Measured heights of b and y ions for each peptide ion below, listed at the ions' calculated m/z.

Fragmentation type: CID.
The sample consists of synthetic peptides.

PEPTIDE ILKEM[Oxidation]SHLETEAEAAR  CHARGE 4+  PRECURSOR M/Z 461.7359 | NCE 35
MZ=159.100 rel_int=29 label=y3 2+
MZ=175.119 rel_int=109 label=y1
MZ=178.139 rel_int=1 label=b3 2+
MZ=223.622 rel_int=52 label=y4 2+
MZ=227.175 rel_int=29 label=b2
MZ=246.156 rel_int=101 label=y2
MZ=259.140 rel_int=159 label=y5 2+
MZ=316.178 rel_int=38 label=b5 2+
MZ=317.193 rel_int=443 label=y3
MZ=323.661 rel_int=12 label=y6 2+
MZ=355.270 rel_int=35 label=b3
MZ=374.185 rel_int=40 label=y7 2+
MZ=376.188 rel_int=33 label=y10 3+
MZ=400.209 rel_int=199 label=b10 3+
MZ=405.198 rel_int=103 label=y11 3+
MZ=428.223 rel_int=160 label=b7 2+
MZ=443.224 rel_int=643 label=b11 3+
MZ=446.236 rel_int=543 label=y4
MZ=454.210 rel_int=94 label=y12 3+
MZ=466.903 rel_int=44 label=b12 3+
MZ=484.313 rel_int=37 label=b4
MZ=495.249 rel_int=47 label=y9 2+
MZ=497.224 rel_int=72 label=y13 3+
MZ=509.917 rel_int=286 label=b13 3+
MZ=517.273 rel_int=192 label=y5
MZ=533.596 rel_int=131 label=b14 3+
MZ=549.287 rel_int=66 label=b9 2+
MZ=557.275 rel_int=91 label=b15 3+
MZ=563.778 rel_int=69 label=y10 2+
MZ=599.810 rel_int=448 label=b10 2+
MZ=607.294 rel_int=153 label=y11 2+
MZ=631.348 rel_int=13 label=b5
MZ=646.315 rel_int=25 label=y6
MZ=664.332 rel_int=1000 label=b11 2+
MZ=680.812 rel_int=54 label=y12 2+
MZ=699.850 rel_int=490 label=b12 2+
MZ=718.380 rel_int=22 label=b6
MZ=745.333 rel_int=11 label=y13 2+
MZ=747.363 rel_int=20 label=y7
MZ=764.372 rel_int=104 label=b13 2+
MZ=799.890 rel_int=6 label=b14 2+
MZ=809.380 rel_int=26 label=y14 2+
MZ=835.409 rel_int=4 label=b15 2+
MZ=855.439 rel_int=1 label=b7
MZ=876.406 rel_int=6 label=y8
MZ=968.523 rel_int=1 label=b8
MZ=1097.566 rel_int=3 label=b9

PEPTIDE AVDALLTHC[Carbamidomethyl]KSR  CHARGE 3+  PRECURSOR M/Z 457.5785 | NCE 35
MZ=171.113 rel_int=80 label=b2
MZ=175.119 rel_int=12 label=y1
MZ=195.627 rel_int=3 label=y3 2+
MZ=262.151 rel_int=7 label=y2
MZ=275.642 rel_int=20 label=y4 2+
MZ=286.140 rel_int=38 label=b3
MZ=344.171 rel_int=26 label=y5 2+
MZ=357.177 rel_int=26 label=b4
MZ=390.246 rel_int=4 label=y3
MZ=394.695 rel_int=43 label=y6 2+
MZ=411.229 rel_int=10 label=b8 2+
MZ=451.237 rel_int=134 label=y7 2+
MZ=470.261 rel_int=10 label=b5
MZ=491.245 rel_int=3 label=b9 2+
MZ=507.779 rel_int=89 label=y8 2+
MZ=543.298 rel_int=117 label=y9 2+
MZ=550.277 rel_int=3 label=y4
MZ=583.345 rel_int=8 label=b6
MZ=598.808 rel_int=10 label=b11 2+
MZ=600.811 rel_int=1000 label=y10 2+
MZ=650.346 rel_int=34 label=y11 2+
MZ=684.393 rel_int=2 label=b7
MZ=687.336 rel_int=6 label=y5
MZ=788.383 rel_int=4 label=y6
MZ=821.452 rel_int=7 label=b8
MZ=901.467 rel_int=1 label=y7

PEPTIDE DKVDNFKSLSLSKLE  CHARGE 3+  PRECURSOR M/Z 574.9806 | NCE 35
MZ=172.102 rel_int=1 label=b3 2+
MZ=195.123 rel_int=4 label=y3 2+
MZ=244.129 rel_int=117 label=b2
MZ=261.145 rel_int=120 label=y2
MZ=286.637 rel_int=2 label=b5 2+
MZ=295.181 rel_int=10 label=y5 2+
MZ=338.697 rel_int=11 label=y6 2+
MZ=343.198 rel_int=150 label=b3
MZ=360.172 rel_int=7 label=b6 2+
MZ=389.239 rel_int=78 label=y3
MZ=395.239 rel_int=13 label=y7 2+
MZ=424.219 rel_int=38 label=b7 2+
MZ=438.755 rel_int=16 label=y8 2+
MZ=458.225 rel_int=234 label=b4
MZ=467.735 rel_int=75 label=b8 2+
MZ=476.271 rel_int=310 label=y4
MZ=502.803 rel_int=59 label=y9 2+
MZ=524.277 rel_int=132 label=b9 2+
MZ=567.793 rel_int=3 label=b10 2+
MZ=576.337 rel_int=4 label=y10 2+
MZ=589.356 rel_int=189 label=y5
MZ=624.335 rel_int=122 label=b11 2+
MZ=633.359 rel_int=213 label=y11 2+
MZ=667.851 rel_int=106 label=b12 2+
MZ=676.388 rel_int=665 label=y6
MZ=690.872 rel_int=520 label=y12 2+
MZ=719.336 rel_int=181 label=b6
MZ=731.899 rel_int=417 label=b13 2+
MZ=740.406 rel_int=1000 label=y13 2+
MZ=788.441 rel_int=361 label=b14 2+
MZ=789.472 rel_int=233 label=y7
MZ=804.454 rel_int=54 label=y14 2+
MZ=847.431 rel_int=240 label=b7
MZ=876.504 rel_int=325 label=y8
MZ=934.463 rel_int=23 label=b8
MZ=1004.599 rel_int=46 label=y9
MZ=1047.547 rel_int=20 label=b9
MZ=1134.579 rel_int=10 label=b10
MZ=1151.667 rel_int=6 label=y10
MZ=1247.663 rel_int=15 label=b11
MZ=1265.710 rel_int=1 label=y11
MZ=1334.695 rel_int=12 label=b12
MZ=1380.737 rel_int=1 label=y12

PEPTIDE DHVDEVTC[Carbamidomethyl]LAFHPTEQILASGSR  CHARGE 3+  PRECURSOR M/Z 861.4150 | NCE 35
MZ=253.093 rel_int=67 label=b2
MZ=262.151 rel_int=12 label=y2
MZ=319.172 rel_int=7 label=y3
MZ=348.153 rel_int=15 label=b6 2+
MZ=352.162 rel_int=96 label=b3
MZ=352.208 rel_int=96 label=y7 2+
MZ=406.204 rel_int=26 label=y4
MZ=416.238 rel_int=37 label=y8 2+
MZ=467.188 rel_int=45 label=b4
MZ=477.242 rel_int=45 label=y5
MZ=531.283 rel_int=18 label=y10 2+
MZ=535.235 rel_int=8 label=b9 2+
MZ=579.809 rel_int=90 label=y11 2+
MZ=590.326 rel_int=118 label=y6
MZ=596.231 rel_int=77 label=b5
MZ=644.287 rel_int=52 label=b11 2+
MZ=648.339 rel_int=82 label=y12 2+
MZ=695.299 rel_int=142 label=b6
MZ=703.410 rel_int=106 label=y7
MZ=712.817 rel_int=154 label=b12 2+
MZ=721.873 rel_int=98 label=y13 2+
MZ=757.392 rel_int=337 label=y14 2+
MZ=761.343 rel_int=59 label=b13 2+
MZ=796.347 rel_int=111 label=b7
MZ=813.934 rel_int=103 label=y15 2+
MZ=831.468 rel_int=235 label=y8
MZ=876.388 rel_int=54 label=b15 2+
MZ=940.418 rel_int=66 label=b16 2+
MZ=944.473 rel_int=396 label=y17 2+
MZ=956.378 rel_int=57 label=b8
MZ=960.511 rel_int=56 label=y9
MZ=994.007 rel_int=262 label=y18 2+
MZ=1053.502 rel_int=41 label=b18 2+
MZ=1058.528 rel_int=222 label=y19 2+
MZ=1061.559 rel_int=76 label=y10
MZ=1069.462 rel_int=108 label=b9
MZ=1089.020 rel_int=113 label=b19 2+
MZ=1116.042 rel_int=1000 label=y20 2+
MZ=1132.536 rel_int=44 label=b20 2+
MZ=1140.499 rel_int=88 label=b10
MZ=1158.611 rel_int=459 label=y11
MZ=1165.576 rel_int=857 label=y21 2+
MZ=1204.563 rel_int=55 label=b22 2+
MZ=1287.567 rel_int=97 label=b11
MZ=1295.670 rel_int=104 label=y12
MZ=1424.626 rel_int=18 label=b12
MZ=1442.739 rel_int=27 label=y13
MZ=1513.776 rel_int=24 label=y14
MZ=1521.679 rel_int=2 label=b13
MZ=1626.860 rel_int=3 label=y15

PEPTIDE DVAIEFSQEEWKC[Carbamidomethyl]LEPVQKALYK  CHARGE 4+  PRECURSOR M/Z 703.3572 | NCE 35
MZ=212.134 rel_int=1 label=y3 2+
MZ=215.103 rel_int=28 label=b2
MZ=250.822 rel_int=1 label=y6 3+
MZ=283.845 rel_int=1 label=y7 3+
MZ=286.140 rel_int=44 label=b3
MZ=310.176 rel_int=1 label=y2
MZ=316.196 rel_int=1 label=y8 3+
MZ=359.210 rel_int=1 label=y9 3+
MZ=375.729 rel_int=1 label=y6 2+
MZ=396.904 rel_int=1 label=y10 3+
MZ=399.224 rel_int=27 label=b4
MZ=423.260 rel_int=1 label=y3
MZ=425.263 rel_int=2 label=y7 2+
MZ=450.248 rel_int=1 label=y11 3+
MZ=473.790 rel_int=16 label=y8 2+
MZ=492.946 rel_int=7 label=y12 3+
MZ=494.297 rel_int=2 label=y4
MZ=528.266 rel_int=16 label=b5
MZ=538.311 rel_int=6 label=y9 2+
MZ=554.973 rel_int=12 label=y13 3+
MZ=594.853 rel_int=3 label=y10 2+
MZ=597.987 rel_int=11 label=y14 3+
MZ=622.392 rel_int=3 label=y5
MZ=674.868 rel_int=16 label=y11 2+
MZ=675.335 rel_int=26 label=b6
MZ=683.687 rel_int=28 label=y16 3+
MZ=712.698 rel_int=21 label=y17 3+
MZ=731.846 rel_int=4 label=b12 2+
MZ=738.916 rel_int=4 label=y12 2+
MZ=761.721 rel_int=173 label=y18 3+
MZ=762.367 rel_int=103 label=b7
MZ=811.861 rel_int=5 label=b13 2+
MZ=831.955 rel_int=4 label=y13 2+
MZ=834.418 rel_int=2 label=b21 3+
MZ=849.519 rel_int=5 label=y7
MZ=866.109 rel_int=1000 label=y21 3+
MZ=868.403 rel_int=29 label=b14 2+
MZ=888.772 rel_int=6 label=b22 3+
MZ=890.425 rel_int=10 label=b8
MZ=896.477 rel_int=6 label=y14 2+
MZ=899.132 rel_int=2 label=y22 3+
MZ=932.925 rel_int=18 label=b15 2+
MZ=946.572 rel_int=12 label=y8
MZ=960.998 rel_int=7 label=y15 2+
MZ=1019.468 rel_int=2 label=b9
MZ=1075.615 rel_int=1 label=y9
MZ=1142.078 rel_int=3 label=y18 2+
MZ=1148.511 rel_int=1 label=b10
MZ=1188.699 rel_int=1 label=y10
MZ=1194.581 rel_int=1 label=b20 2+
MZ=1206.599 rel_int=1 label=y19 2+
MZ=1334.590 rel_int=1 label=b11
MZ=1348.729 rel_int=1 label=y11
MZ=1462.685 rel_int=1 label=b12

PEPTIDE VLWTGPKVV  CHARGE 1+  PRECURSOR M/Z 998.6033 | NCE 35
MZ=345.250 rel_int=8 label=y3
MZ=399.239 rel_int=15 label=b3
MZ=442.302 rel_int=120 label=y4
MZ=499.324 rel_int=142 label=y5
MZ=500.287 rel_int=32 label=b4
MZ=557.308 rel_int=43 label=b5
MZ=600.372 rel_int=250 label=y6
MZ=654.361 rel_int=12 label=b6
MZ=782.456 rel_int=195 label=b7
MZ=786.451 rel_int=343 label=y7
MZ=881.524 rel_int=1000 label=b8
MZ=899.535 rel_int=55 label=y8

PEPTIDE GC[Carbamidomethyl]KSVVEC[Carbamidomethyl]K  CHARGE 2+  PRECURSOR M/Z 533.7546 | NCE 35
MZ=217.097 rel_int=6 label=b4 2+
MZ=218.059 rel_int=80 label=b2
MZ=268.131 rel_int=9 label=y4 2+
MZ=307.143 rel_int=393 label=y2
MZ=316.165 rel_int=15 label=b6 2+
MZ=346.154 rel_int=55 label=b3
MZ=361.181 rel_int=23 label=y6 2+
MZ=425.229 rel_int=253 label=y7 2+
MZ=433.186 rel_int=53 label=b4
MZ=436.186 rel_int=130 label=y3
MZ=505.244 rel_int=1000 label=y8 2+
MZ=631.323 rel_int=139 label=b6
MZ=634.323 rel_int=210 label=y5
MZ=721.355 rel_int=771 label=y6
MZ=760.366 rel_int=225 label=b7
MZ=849.450 rel_int=283 label=y7
MZ=920.396 rel_int=121 label=b8
MZ=1009.481 rel_int=1 label=y8

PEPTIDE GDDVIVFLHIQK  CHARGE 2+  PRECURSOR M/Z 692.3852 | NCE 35
MZ=275.171 rel_int=48 label=y2
MZ=288.083 rel_int=165 label=b3
MZ=387.151 rel_int=251 label=b4
MZ=388.255 rel_int=151 label=y3
MZ=393.237 rel_int=12 label=y6 2+
MZ=442.771 rel_int=17 label=y7 2+
MZ=499.313 rel_int=71 label=y8 2+
MZ=500.235 rel_int=212 label=b5
MZ=525.314 rel_int=504 label=y4
MZ=548.847 rel_int=93 label=y9 2+
MZ=555.303 rel_int=14 label=b10 2+
MZ=599.304 rel_int=127 label=b6
MZ=606.361 rel_int=251 label=y10 2+
MZ=619.332 rel_int=9 label=b11 2+
MZ=638.398 rel_int=319 label=y5
MZ=663.874 rel_int=75 label=y11 2+
MZ=746.372 rel_int=104 label=b7
MZ=785.467 rel_int=814 label=y6
MZ=859.456 rel_int=157 label=b8
MZ=884.535 rel_int=1000 label=y7
MZ=996.515 rel_int=186 label=b9
MZ=997.619 rel_int=646 label=y8
MZ=1096.688 rel_int=17 label=y9
MZ=1109.599 rel_int=174 label=b10
MZ=1211.715 rel_int=7 label=y10
MZ=1237.658 rel_int=195 label=b11

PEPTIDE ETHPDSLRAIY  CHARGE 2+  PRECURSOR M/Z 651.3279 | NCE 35
MZ=182.081 rel_int=2 label=y1
MZ=231.098 rel_int=2 label=b2
MZ=295.165 rel_int=8 label=y2
MZ=318.197 rel_int=1 label=y5 2+
MZ=361.713 rel_int=1 label=y6 2+
MZ=366.202 rel_int=8 label=y3
MZ=368.156 rel_int=175 label=b3
MZ=390.680 rel_int=1 label=b7 2+
MZ=419.227 rel_int=1 label=y7 2+
MZ=465.209 rel_int=10 label=b4
MZ=467.753 rel_int=45 label=y8 2+
MZ=468.730 rel_int=2 label=b8 2+
MZ=504.249 rel_int=87 label=b9 2+
MZ=522.303 rel_int=40 label=y4
MZ=536.283 rel_int=486 label=y9 2+
MZ=560.791 rel_int=361 label=b10 2+
MZ=580.236 rel_int=36 label=b5
MZ=586.807 rel_int=185 label=y10 2+
MZ=635.388 rel_int=22 label=y5
MZ=667.268 rel_int=4 label=b6
MZ=722.420 rel_int=111 label=y6
MZ=780.352 rel_int=5 label=b7
MZ=837.446 rel_int=50 label=y7
MZ=934.499 rel_int=1000 label=y8
MZ=936.453 rel_int=19 label=b8
MZ=1007.490 rel_int=8 label=b9
MZ=1071.558 rel_int=15 label=y9
MZ=1120.575 rel_int=6 label=b10
MZ=1172.606 rel_int=1 label=y10